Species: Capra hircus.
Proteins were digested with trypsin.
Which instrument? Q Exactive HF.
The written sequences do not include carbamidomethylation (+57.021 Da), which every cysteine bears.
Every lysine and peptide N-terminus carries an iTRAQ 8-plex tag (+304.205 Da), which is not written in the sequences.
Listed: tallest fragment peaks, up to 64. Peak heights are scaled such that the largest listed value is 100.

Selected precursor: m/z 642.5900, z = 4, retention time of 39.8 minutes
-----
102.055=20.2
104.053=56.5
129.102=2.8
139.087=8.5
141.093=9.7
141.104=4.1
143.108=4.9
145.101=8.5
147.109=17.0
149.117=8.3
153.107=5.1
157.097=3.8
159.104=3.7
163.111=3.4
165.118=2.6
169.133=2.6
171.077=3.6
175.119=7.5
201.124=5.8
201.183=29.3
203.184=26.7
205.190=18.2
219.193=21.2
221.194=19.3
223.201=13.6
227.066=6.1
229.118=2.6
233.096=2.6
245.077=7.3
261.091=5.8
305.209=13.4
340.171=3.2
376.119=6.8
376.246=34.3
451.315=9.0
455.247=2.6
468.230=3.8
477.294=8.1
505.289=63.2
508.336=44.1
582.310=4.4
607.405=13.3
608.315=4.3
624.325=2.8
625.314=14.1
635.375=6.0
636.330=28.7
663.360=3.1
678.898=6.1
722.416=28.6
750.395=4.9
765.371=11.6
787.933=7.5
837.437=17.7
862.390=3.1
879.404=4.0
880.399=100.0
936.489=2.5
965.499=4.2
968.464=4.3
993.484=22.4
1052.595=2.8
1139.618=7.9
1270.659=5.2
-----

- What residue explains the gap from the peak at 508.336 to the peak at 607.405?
  Subtraction gives 99.069, which matches the residue mass of valine (V) (99.068).

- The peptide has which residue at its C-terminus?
  K = lysine.

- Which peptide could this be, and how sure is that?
  AEMEDLMSSKDDVGK
How sure: 99%

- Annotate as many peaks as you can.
  y1 451.315, y2 508.336, y3 607.405, y6(2+) 635.375, y7(2+) 678.898, y8(2+) 722.416, y9(2+) 787.933, b1 376.246, b2 505.289, b3 636.330, b4 765.371, b5 880.399, b6 993.484, b5-18 862.390, a2 477.294, VG-28 internal 129.102, VG internal 157.097, DL-28 internal 201.124, ED-18 internal 227.066, DL internal 229.118, EM-28 internal 233.096, ED internal 245.077, EM internal 261.091, KDD internal 663.360, SKDD internal 750.395, immonium E 102.055, immonium M 104.053, cleaved tag 305.209